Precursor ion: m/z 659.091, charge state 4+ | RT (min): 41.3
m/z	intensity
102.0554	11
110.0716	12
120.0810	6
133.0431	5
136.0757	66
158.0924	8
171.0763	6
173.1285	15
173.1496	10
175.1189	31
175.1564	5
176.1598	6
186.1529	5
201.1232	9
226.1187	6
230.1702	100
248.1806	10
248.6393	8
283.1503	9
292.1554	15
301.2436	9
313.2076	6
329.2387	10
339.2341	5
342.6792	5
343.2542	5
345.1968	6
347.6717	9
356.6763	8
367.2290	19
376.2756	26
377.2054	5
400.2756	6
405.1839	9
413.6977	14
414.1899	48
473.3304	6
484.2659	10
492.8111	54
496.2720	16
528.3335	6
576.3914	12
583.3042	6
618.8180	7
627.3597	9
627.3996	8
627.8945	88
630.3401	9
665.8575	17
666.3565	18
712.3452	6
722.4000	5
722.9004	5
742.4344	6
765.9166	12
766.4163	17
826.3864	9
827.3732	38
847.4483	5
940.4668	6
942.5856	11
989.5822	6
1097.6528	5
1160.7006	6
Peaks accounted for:
* 102.0554 = imm E
* 110.0716 = imm H
* 133.0431 = imm C(cam)
* 136.0757 = imm Y
* 158.0924 = y1-NH3
* 173.1285 = int SI-CO
* 175.1189 = y1
* 201.1232 = int SI
* 226.1187 = int PQ
* 230.1702 = intact tag
* 248.6393 = b2++
* 283.1503 = b3-H2O++
* 292.1554 = b3++
* 339.2341 = a1
* 347.6717 = b4-H2O++
* 356.6763 = b4++
* 367.2290 = b1
* 405.1839 = b5-H2O++
* 414.1899 = b5++
* 492.8111 = y6++
* 496.2720 = b2
* 583.3042 = b3
* 627.3597 = y5
* 630.3401 = y8++
* 665.8575 = y9++
* 666.3565 = y9++ isotope
* 712.3452 = b4
* 722.4000 = y10++
* 722.9004 = y10++ isotope
* 765.9166 = y11++
* 766.4163 = y11++ isotope
* 827.3732 = b5
* 847.4483 = y12++
Putative IDs: {"[TMT6plex]-HESEN[Deamidated]LYSIAC[Carbamidomethyl]DK[TMT6plex]PQQVR": "98%"}
PTMs: a TMT 6/10/11-plex tag on the N-terminus, deamidation on N5, carbamidomethylation on C11 and a TMT 6/10/11-plex tag on K13; Elemental formula: C107[13C]8H183N29[15N]2O37S; Share of listed intensity explained: 65%; Source protein: Collagen alpha-2(VI) chain (COL6A2, P12110); Organism: Homo sapiens; Precursor neutral mass: 2632.335 Da; Order taken from the database: C11-D12, P14-V17

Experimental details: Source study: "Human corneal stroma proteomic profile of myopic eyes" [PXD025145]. In terms of species, the sample is from Homo sapiens. Conditions of this sample: run type: fraction series; material: corneal stroma tissue (surgical lenticule); clinical group: myopia; tmt channels: low myopia (3 pools) and high myopia (3 pools); fraction: fraction 8. Proteolysis: trypsin. Note that the data were acquired on Q Exactive with HCD fragmentation.